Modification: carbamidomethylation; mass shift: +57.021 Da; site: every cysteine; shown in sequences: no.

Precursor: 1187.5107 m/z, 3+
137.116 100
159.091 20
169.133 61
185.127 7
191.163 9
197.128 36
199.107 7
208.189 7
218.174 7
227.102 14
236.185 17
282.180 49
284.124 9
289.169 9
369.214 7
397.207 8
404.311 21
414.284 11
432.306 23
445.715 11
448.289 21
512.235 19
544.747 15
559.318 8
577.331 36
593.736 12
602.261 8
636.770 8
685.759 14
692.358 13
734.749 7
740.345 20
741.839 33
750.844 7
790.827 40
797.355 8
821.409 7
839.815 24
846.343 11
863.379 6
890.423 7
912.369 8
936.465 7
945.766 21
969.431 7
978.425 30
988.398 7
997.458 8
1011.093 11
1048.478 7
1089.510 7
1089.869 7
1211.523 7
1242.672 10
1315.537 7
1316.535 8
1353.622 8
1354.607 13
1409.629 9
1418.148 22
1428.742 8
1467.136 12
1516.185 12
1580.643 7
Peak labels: 159.09: immonium W, 185.13: y1, 208.19: a2, 218.17: b2-H2O, 236.19: b2, 282.18: y2, 284.12: internal PEG, 289.17: y4++, 397.21: internal PEGL, 404.31: a4, 432.31: b4, 445.72: y7-H3PO4++, 448.29: y3, 512.24: internal PEGLD, 559.32: y4-H2O, 577.33: y4, 593.74: y9-H3PO4++, 692.36: y5, 734.75: y11-H3PO4++, 839.82: y13-H3PO4++, 890.42: y7-H3PO4, 988.40: y7, 1242.67: b12
Ranked matches:
* K[Label:13C(6)15N(2)]VPVPEGLDLDAWINEPLS[Phospho]DS[Phospho]ES[Phospho]EDER[Label:13C(6)15N(4)]PR[Label:13C(6)15N(4)] (99%)
Mods: a heavy SILAC label on K1, phosphorylation on S19, phosphorylation on S21, phosphorylation on S23, a heavy SILAC label on R27 and a heavy SILAC label on R29 | Calculated monoisotopic mass: 3559.5193 Da | Mass error: -2.5 ppm | Explained intensity: 35% | Backbone bonds with an ion: 9 of 28 | Protein's organism: Homo sapiens | Measured neutral mass: 3559.510 Da | Order not shown by the fragments: K1-V2, P3-V4, P5-A12, W13-E22, S23-E24

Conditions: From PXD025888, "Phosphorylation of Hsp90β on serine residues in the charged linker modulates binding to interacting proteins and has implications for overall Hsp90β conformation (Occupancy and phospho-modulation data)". This sample is of Homo sapiens origin. Acquisition was done on Orbitrap Fusion.